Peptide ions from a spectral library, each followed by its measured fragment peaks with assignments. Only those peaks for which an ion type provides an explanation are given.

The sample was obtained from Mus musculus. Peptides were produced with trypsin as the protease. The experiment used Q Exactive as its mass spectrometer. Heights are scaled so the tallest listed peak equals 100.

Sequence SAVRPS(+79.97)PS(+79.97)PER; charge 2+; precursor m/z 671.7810
{1070.4706, 5} (b10-H3PO4), {844.3693, 16} (b8-H3PO4), {831.3398, 10} (y7-H3PO4), {678.2942, 2} (b6), {665.2671, 6} (y5), {622.7928, 53} (precursor-H3PO4++), {580.3205, 100} (b6-H3PO4), {567.2889, 89} (y5-H3PO4),
{511.2999, 2} (b5), {470.2400, 2} (y4-H3PO4), {414.2461, 54} (b4), {401.2147, 61} (y3), {386.2518, 6} (a4), {383.2035, 5} (y3-H2O), {258.1452, 6} (b3), {175.1190, 45} (y1),
{159.0764, 7} (b2), {158.0921, 4} (y1-NH3), {157.1085, 5} (y1-H2O), {131.0817, 4} (a2)
ID confidence: confident

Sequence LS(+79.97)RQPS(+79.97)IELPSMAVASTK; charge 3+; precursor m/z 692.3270
{973.4435, 9} (b8-H3PO4), {891.4583, 100} (y9), {794.4022, 35} (y8), {707.3709, 12} (y7), {576.3323, 12} (y6), {505.3002, 7} (y5), {467.2729, 11} (b4-H3PO4), {446.2329, 10} (y9++),
{406.2295, 13} (y4), {387.1700, 7} (int. PSMA), {335.1913, 8} (y3), {147.1123, 10} (y1), {129.1018, 10} (y1-H2O)
ID confidence: confident